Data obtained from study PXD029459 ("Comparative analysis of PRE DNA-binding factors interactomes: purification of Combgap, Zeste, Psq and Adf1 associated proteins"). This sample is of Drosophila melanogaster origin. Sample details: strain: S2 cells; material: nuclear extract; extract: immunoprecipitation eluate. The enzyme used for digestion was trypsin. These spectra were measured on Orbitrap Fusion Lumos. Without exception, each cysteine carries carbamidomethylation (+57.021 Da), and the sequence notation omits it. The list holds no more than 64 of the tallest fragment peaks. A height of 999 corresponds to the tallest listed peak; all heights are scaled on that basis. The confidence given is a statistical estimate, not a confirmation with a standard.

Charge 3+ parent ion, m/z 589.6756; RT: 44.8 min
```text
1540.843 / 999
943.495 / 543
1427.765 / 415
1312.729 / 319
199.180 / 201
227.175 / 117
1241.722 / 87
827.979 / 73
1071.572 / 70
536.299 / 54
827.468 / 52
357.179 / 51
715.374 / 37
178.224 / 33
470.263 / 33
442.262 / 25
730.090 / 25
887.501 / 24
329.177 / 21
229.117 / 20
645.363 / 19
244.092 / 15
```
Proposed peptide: LLLDAGIKPGSINSVNR (90%)
Formula: C77H135N23O24
Bond coverage: 6 of 16
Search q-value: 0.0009
Source protein: LD35289p (Dmel\CG8003, Q9VTB0)
Protein positions: 99-115
Measured neutral mass: 1766.005 Da
Order not fixed by the main ion series: A5-I7, P9-R17
Peaks accounted for:
* 1540.843 = y(15)
* 943.495 = y(9)
* 1427.765 = y(14)
* 1312.729 = y(13)
* 199.180 = a(2)
* 227.175 = b(2)
* 536.299 = y(10) 2+
* 827.468 = y(16) 2+
* 357.179 = internal LDAG
* 229.117 = internal LD
* 244.092 = internal DAG